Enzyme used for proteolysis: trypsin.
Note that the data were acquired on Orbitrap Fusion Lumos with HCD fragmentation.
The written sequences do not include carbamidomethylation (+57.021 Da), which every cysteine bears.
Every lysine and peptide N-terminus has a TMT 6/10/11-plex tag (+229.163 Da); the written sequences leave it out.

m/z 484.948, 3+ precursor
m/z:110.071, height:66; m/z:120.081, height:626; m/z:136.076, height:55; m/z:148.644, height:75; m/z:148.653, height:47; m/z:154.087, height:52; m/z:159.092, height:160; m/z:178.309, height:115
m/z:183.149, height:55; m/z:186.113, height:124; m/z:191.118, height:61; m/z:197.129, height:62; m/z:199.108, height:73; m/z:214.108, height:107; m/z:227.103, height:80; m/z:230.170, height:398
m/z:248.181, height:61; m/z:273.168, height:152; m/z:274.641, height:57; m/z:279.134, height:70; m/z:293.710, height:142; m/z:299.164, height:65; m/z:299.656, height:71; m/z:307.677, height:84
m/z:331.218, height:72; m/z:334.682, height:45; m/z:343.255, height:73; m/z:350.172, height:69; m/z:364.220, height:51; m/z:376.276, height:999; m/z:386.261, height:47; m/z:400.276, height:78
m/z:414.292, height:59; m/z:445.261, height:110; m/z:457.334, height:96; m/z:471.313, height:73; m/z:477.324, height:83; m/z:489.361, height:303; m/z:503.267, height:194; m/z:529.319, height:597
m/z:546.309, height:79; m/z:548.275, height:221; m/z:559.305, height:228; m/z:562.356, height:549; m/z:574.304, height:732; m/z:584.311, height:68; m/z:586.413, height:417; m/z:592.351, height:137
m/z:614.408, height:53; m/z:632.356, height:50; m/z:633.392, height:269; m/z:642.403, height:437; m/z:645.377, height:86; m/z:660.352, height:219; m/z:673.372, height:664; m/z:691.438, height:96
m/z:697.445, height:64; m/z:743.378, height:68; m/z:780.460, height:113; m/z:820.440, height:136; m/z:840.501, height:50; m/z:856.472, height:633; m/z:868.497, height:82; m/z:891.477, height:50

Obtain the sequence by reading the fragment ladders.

The precursor appears at m/z 484.948 with charge 3+; its neutral mass is 1451.822 Da.

y series read C-terminus first; origin at water plus a proton (19.018):
y1 376.276: +357.258 = K(+229.16)
y2 562.356: +186.080 = W
y3 633.392: +71.036 = A
y4 780.460: +147.068 = F
Step from the final y ion to the whole peptide (MH+): 672.37 = an unread stretch

b series (read from the N-terminus; start 1.007, a proton):
b(n) 503.267: +502.260 = perhaps C(+57.02) + L/I, or S + W, after taking off the terminal +229.16 (order unknown)
b(n) 574.304: +71.037 = A
b(n) 673.372: +99.068 = V
b(n) 820.440: +147.068 = F
b(n) 891.477: +71.037 = A
(MH+ - H2O) less the final b ion: 543.34 = perhaps K(+229.16) + W (order unknown)

These steps get as far as [502.260]AVFAWK, leaving the gaps open.

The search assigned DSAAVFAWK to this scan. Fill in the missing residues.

The gap of 502.260 is (+229.16)-DSA, calculated 502.259.
The whole peptide comes to 1451.818 Da, against 1451.822 measured.

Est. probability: 99%
Fragment ions:
  376.276 y1+
  562.356 y2+
  633.392 y3+
  780.460 y4+
  503.267 b3+
  574.304 b4+
  673.372 b5+
  820.440 b6+
  891.477 b7+
  273.168 y2-NH3++
  546.309 y8-NH3++
  645.377 a5+
  120.081 Imm-F
  159.092 Imm-W
  230.170 intact tag